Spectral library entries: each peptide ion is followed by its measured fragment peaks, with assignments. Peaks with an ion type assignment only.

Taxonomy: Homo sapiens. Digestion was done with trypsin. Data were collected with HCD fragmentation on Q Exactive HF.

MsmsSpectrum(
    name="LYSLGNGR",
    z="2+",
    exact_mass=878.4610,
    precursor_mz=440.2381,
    ms2=[
    (136.076,89,"Imm-Y"),
    (175.119,7,"y1"),
    (249.160,61,"a2"),
    (277.155,18,"b2"),
    (403.206,21,"y4"),
    (516.290,13,"y5"),
    (585.310,6,"y6-H2O"),
    (603.322,100,"y6"),
    (748.374,6,"y7-H2O"),
    (766.385,20,"y7")
]
)
Conf.: confident

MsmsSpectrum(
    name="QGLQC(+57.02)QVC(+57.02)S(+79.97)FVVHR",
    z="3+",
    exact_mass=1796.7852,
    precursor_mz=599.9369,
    ms2=[
    (110.072,12,"Imm-H"),
    (120.081,33,"Imm-F"),
    (133.043,35,"Imm-C(cam)"),
    (156.593,13,"y2 2+"),
    (168.077,13,"b2-H2O"),
    (175.119,60,"y1"),
    (186.087,14,"b2"),
    (242.150,20,"int. LQ"),
    (282.145,37,"b3-NH3"),
    (289.097,51,"int. QC(+57.02)"),
    (299.172,52,"b3"),
    (312.178,83,"y2"),
    (363.707,29,"y6-H3PO4 2+"),
    (388.166,18,"int. C(+57.02)QV"),
    (409.220,34,"b4-H2O"),
    (410.204,41,"b4-NH3"),
    (411.247,100,"y3"),
    (427.230,30,"b4"),
    (443.722,35,"y7-H3PO4 2+"),
    (510.315,45,"y4"),
    (542.244,13,"y8 2+"),
    (569.250,15,"b5-H2O"),
    (570.234,14,"b5-NH3"),
    (593.932,13,"precursor-H2O 3+"),
    (597.761,12,"y9-NH3 2+"),
    (637.301,21,"y10-H3PO4 2+"),
    (657.384,27,"y5"),
    (677.776,13,"y10-NH3 2+"),
    (686.289,15,"y10 2+"),
    (697.310,46,"b6-H2O"),
    (715.321,19,"b6"),
    (726.405,41,"y6-H3PO4"),
    (741.312,13,"y11-H2O 2+"),
    (741.806,17,"y11-NH3 2+"),
    (796.377,22,"b7-H2O"),
    (824.380,15,"y6"),
    (886.436,73,"y7-H3PO4"),
    (984.410,16,"y7"),
    (985.501,17,"y8-H3PO4")
]
)
Conf.: confident

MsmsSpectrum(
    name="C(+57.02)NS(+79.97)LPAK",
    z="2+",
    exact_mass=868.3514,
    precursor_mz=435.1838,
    ms2=[
    (129.103,41,"y1-H2O"),
    (130.087,24,"y1-NH3"),
    (133.043,42,"a1"),
    (147.113,43,"y1"),
    (169.097,8,"int. PA"),
    (218.150,22,"y2"),
    (258.055,14,"b2-NH3"),
    (275.081,23,"b2"),
    (297.192,6,"y3-H2O"),
    (315.203,100,"y3"),
    (344.103,28,"b3-H3PO4"),
    (386.195,15,"precursor-H3PO4 2+"),
    (425.053,5,"b3-NH3"),
    (426.179,5,"precursor-H2O 2+"),
    (426.670,16,"precursor-NH3 2+"),
    (428.287,10,"y4"),
    (442.079,7,"b3"),
    (457.187,27,"b4-H3PO4"),
    (497.309,36,"y5-H3PO4"),
    (595.285,10,"y5"),
    (611.352,29,"y6-H3PO4"),
    (625.277,6,"b6-H3PO4")
]
)
Conf.: confident

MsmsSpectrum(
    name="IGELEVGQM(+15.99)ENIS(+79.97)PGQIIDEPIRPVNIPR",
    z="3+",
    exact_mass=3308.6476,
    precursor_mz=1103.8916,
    ms2=[
    (187.072,8,"int. GE"),
    (243.135,12,"int. EL"),
    (272.172,8,"y2"),
    (300.156,40,"b3"),
    (342.203,10,"int. LEV"),
    (413.240,12,"b4"),
    (429.199,18,"int. GELE"),
    (514.288,9,"a5"),
    (524.272,10,"b5-H2O"),
    (531.333,23,"y9 2+"),
    (542.283,26,"b5"),
    (595.855,38,"y10 2+"),
    (613.357,8,"a6"),
    (641.352,27,"b6"),
    (653.369,21,"y11 2+"),
    (709.911,17,"y12 2+"),
    (766.452,15,"y13 2+"),
    (826.433,9,"b8"),
    (858.993,12,"y15 2+"),
    (907.520,85,"y16 2+"),
    (942.030,24,"y17-H3PO4 2+"),
    (991.019,34,"y17 2+"),
    (998.573,16,"y18-H3PO4 2+"),
    (1055.595,14,"y19-H3PO4 2+"),
    (1071.234,29,"precursor-H3PO4 3+"),
    (1071.567,100,"precursor-H3PO4 3+ 13C"),
    (1098.222,23,"precursor-NH3 3+"),
    (1120.116,14,"y20-H3PO4 2+"),
    (1160.098,9,"y20-H2O 2+"),
    (1190.703,17,"y10"),
    (1193.634,17,"y21-H3PO4 2+"),
    (1242.623,12,"y21 2+"),
    (1286.174,50,"y23-H3PO4 2+"),
    (1298.146,9,"y22-NH3 2+"),
    (1326.655,8,"y23-NH3 2+"),
    (1329.636,11,"b12"),
    (1335.163,60,"y23 2+"),
    (1384.697,16,"y24 2+"),
    (1385.198,40,"y24 2+ 13C"),
    (1398.662,10,"b13-H3PO4"),
    (1440.714,9,"y25-NH3 2+")
]
)
Conf.: confident

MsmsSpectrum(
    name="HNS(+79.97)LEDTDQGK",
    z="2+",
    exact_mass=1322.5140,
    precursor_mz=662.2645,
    ms2=[
    (110.072,45,"Imm-H"),
    (129.103,11,"y1-H2O"),
    (130.087,4,"y1-NH3"),
    (147.113,7,"y1"),
    (186.124,5,"y2-H2O"),
    (204.135,21,"y2"),
    (224.115,2,"a2"),
    (234.099,3,"b2-H2O"),
    (235.083,5,"b2-NH3"),
    (252.110,41,"b2"),
    (314.183,8,"y3-H2O"),
    (315.167,14,"y3-NH3"),
    (321.131,9,"b3-H3PO4"),
    (332.193,20,"y3"),
    (419.108,5,"b3"),
    (434.215,8,"b4-H3PO4"),
    (447.220,5,"y4"),
    (544.748,5,"y10-H3PO4 2+"),
    (548.268,16,"y5"),
    (563.257,2,"b5-H3PO4"),
    (613.277,100,"precursor-H3PO4 2+"),
    (653.261,9,"precursor-H2O 2+"),
    (653.752,15,"precursor-NH3 2+"),
    (678.286,5,"b6-H3PO4"),
    (776.262,10,"b6"),
    (779.333,2,"b7-H3PO4"),
    (792.338,7,"y7"),
    (859.299,2,"b7-H2O"),
    (894.360,9,"b8-H3PO4"),
    (905.423,10,"y8"),
    (974.324,2,"b8-H2O"),
    (974.444,18,"y9-H3PO4"),
    (992.337,14,"b8"),
    (1022.419,5,"b9-H3PO4"),
    (1072.420,7,"y9"),
    (1079.440,3,"b10-H3PO4"),
    (1088.487,15,"y10-H3PO4"),
    (1120.397,6,"b9"),
    (1177.416,3,"b10"),
    (1186.463,6,"y10")
]
)
Conf.: confident